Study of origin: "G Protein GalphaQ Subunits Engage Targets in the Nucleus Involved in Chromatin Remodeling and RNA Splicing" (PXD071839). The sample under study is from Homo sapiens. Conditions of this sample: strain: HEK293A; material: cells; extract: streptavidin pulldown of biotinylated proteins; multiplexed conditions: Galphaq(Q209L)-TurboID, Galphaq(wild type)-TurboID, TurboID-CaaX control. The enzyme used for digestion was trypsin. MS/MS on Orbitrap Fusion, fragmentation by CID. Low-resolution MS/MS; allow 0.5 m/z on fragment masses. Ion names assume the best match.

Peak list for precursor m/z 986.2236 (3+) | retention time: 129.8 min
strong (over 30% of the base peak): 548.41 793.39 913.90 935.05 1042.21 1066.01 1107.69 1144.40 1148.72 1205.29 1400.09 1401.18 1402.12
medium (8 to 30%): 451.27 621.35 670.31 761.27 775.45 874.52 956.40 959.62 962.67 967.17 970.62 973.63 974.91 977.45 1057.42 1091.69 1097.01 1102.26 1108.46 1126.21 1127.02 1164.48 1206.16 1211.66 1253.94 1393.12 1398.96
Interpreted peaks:
y1: 451.27
y2: 548.41
y4: 775.45
y5: 874.52
y16²⁺: 1144.40
b3: 670.31
b9²⁺: 793.39
b12²⁺: 935.05
b14²⁺: 1042.21
b15²⁺: 1091.69
b16²⁺: 1148.72
b17²⁺: 1205.29
b18²⁺: 1253.94
Peptide matches:
1. (tmtpro)-FSMPSLK(tmtpro)GEGPEVDVNLPK(tmtpro) 0.99
Mods: a TMTpro tag on the N-terminus, a TMTpro tag on K7 and a TMTpro tag on K19 | Monoisotopic mass: 2955.6561 Da | Precursor error: -2.4 ppm | Share of listed intensity explained: 43% | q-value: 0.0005 | Source protein: Neuroblast differentiation-associated protein AHNAK (AHNAK, Q09666) | Protein positions: 1134-1152 | Species: Homo sapiens | Order not fixed by the main ion series: F1-M3, P4-E9, G10-E12, V13-D14